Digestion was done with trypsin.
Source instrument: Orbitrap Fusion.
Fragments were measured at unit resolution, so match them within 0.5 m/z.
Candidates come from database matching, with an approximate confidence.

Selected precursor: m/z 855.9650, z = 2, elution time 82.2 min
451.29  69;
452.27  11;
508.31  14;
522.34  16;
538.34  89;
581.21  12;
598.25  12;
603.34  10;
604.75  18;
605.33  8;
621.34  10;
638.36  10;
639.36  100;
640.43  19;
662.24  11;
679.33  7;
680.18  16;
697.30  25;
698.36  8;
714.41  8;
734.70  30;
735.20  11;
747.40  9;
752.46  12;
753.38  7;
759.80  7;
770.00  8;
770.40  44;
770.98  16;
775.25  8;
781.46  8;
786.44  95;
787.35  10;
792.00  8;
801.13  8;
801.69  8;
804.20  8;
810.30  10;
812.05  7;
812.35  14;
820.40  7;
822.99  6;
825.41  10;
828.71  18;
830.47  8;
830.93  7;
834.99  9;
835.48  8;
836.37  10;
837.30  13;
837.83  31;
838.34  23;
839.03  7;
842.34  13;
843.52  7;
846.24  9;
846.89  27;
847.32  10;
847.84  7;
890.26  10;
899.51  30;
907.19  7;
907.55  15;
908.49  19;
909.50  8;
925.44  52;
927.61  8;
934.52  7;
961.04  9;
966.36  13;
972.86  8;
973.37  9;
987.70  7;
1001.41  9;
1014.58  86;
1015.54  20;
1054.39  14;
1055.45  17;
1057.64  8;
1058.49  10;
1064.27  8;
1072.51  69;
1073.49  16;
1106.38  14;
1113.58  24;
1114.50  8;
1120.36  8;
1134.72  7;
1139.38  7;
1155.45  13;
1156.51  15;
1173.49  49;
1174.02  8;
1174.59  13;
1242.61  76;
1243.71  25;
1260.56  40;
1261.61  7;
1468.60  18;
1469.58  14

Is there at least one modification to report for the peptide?
Yes. On the peptide: a TMTpro tag on the N-terminus and a TMTpro tag on K10.

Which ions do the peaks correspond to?
y3	639.36
y4	786.44
y2	538.34
b9-H2O or y9-NH3	1242.61
y1	451.29
b7	1072.51
b6	925.44
b8	1173.49
b9	1260.56
p-H2O++	846.89
b5	838.34
y3 isotope	640.43
b6-NH3	908.49
b7-NH3	1055.45
b7 isotope	1073.49
b8-NH3	1156.51
b8-H2O	1155.45
b1	452.27
y4 isotope	787.35
y3-H2O or y9-H2O++	621.34
y6	1001.41
b6-NH3 isotope	909.50
b3-H2O	605.33
b9 isotope	1261.61
b5-H2O	820.40

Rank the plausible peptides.
1. (tmtpro)-FGNSQSFTSK(tmtpro) 0.99

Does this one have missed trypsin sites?
No.

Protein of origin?
Methylcytosine dioxygenase TET (EGK_15982, G7MTJ8), residues 1685 to 1694; the same sequence is also encoded elsewhere (other genes: 1).

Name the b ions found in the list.
b1, b5, b6, b7, b8 and b9.

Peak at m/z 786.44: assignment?
The peak at m/z 786.44 is y4: the last 4 residues (FTSK), charge 1+.